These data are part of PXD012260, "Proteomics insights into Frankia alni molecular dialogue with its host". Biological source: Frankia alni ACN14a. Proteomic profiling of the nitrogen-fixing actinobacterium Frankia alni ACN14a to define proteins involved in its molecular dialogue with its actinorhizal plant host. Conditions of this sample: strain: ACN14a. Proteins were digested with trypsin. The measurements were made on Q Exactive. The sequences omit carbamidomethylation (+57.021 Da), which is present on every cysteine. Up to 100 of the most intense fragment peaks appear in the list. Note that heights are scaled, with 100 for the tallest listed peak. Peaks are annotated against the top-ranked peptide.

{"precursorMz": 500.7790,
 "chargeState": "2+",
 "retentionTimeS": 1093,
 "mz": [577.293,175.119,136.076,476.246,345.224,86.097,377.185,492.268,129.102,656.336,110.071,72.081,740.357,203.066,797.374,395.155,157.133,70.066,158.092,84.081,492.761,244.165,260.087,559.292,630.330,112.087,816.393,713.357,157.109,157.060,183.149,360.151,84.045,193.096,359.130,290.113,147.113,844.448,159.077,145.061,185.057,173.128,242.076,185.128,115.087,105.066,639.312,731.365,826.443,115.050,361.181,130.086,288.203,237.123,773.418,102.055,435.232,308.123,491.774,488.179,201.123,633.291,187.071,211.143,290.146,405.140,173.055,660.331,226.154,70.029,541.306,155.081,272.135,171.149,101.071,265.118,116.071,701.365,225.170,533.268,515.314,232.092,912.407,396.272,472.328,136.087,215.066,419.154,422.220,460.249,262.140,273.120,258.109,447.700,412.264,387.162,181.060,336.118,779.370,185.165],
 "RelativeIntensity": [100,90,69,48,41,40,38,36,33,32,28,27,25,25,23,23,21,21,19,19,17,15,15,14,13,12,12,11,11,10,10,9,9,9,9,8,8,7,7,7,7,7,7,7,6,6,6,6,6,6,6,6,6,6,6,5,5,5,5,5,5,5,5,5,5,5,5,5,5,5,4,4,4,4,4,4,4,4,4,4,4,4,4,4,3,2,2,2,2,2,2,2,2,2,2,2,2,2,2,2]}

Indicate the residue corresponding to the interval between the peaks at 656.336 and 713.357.
The gap equals 57.021 and corresponds to glycine (G), which has a residue mass of 57.021.

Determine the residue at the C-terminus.
R, that is, arginine.

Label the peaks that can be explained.
175.119 is y1+ | 288.203 is y2+ | 345.224 is y3+ | 460.249 is y4+ | 660.331 is y6+ | 731.365 is y7+ | 844.448 is y8+ | 412.264 is b4+ | 541.306 is b5+ | 656.336 is b6+ | 713.357 is b7+ | 826.443 is b8+ | 157.109 is y1-H2O+ | 158.092 is y1-NH3+ | 639.312 is b6-NH3+ | 491.774 is precursor-H2O++ | 492.268 is precursor-NH3++ | 84.045 is imm E-H2O | 86.097 is imm L/I | 102.055 is imm E | 112.087 is imm R-NH3

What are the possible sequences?
- RLAAEDGLR (confidence 0.99)

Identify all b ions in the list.
b4, b5, b6, b7 and b8.